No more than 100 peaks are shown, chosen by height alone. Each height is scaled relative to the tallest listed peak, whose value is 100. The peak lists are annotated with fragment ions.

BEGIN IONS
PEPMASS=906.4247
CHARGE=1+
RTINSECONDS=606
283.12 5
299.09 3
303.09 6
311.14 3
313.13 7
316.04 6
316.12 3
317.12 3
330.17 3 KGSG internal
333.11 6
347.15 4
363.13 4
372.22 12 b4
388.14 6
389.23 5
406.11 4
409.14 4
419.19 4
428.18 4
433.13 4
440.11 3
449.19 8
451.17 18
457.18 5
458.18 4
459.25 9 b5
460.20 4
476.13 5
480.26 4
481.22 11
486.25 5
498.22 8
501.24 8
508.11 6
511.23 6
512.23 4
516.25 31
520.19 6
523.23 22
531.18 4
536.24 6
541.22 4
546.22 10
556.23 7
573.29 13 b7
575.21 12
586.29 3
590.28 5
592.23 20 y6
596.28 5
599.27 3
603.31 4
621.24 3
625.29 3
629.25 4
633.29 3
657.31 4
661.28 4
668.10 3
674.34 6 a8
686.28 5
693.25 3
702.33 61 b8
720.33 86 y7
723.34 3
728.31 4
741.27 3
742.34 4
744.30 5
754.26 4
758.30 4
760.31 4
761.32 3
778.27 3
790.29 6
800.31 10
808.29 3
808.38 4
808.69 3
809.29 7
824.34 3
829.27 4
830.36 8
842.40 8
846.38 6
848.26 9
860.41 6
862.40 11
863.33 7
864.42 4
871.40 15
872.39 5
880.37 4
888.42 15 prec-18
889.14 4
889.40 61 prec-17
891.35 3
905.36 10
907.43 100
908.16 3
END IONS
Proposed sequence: SVKGSGGEW
Conf.: confident, 99%
Also possible: -
Elemental formula: C39H59N11O14 | Monoisotopic mass: 905.4243 Da | Mass error: -7.6 ppm | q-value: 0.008 | Measured neutral mass: 905.417 Da | Residues whose order the peaks leave open: S1-V2

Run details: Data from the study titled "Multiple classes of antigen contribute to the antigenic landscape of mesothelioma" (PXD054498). In terms of species, the sample is from Homo sapiens. The sample: material: pleural effusion cells; clinical group: epithelioid malignant pleural mesothelioma; extract: HLA class I peptides (W6/32 immunoprecipitation). Sample preparation did not include digestion with a protease. These spectra were measured on Bruker Daltonics timsTOF series.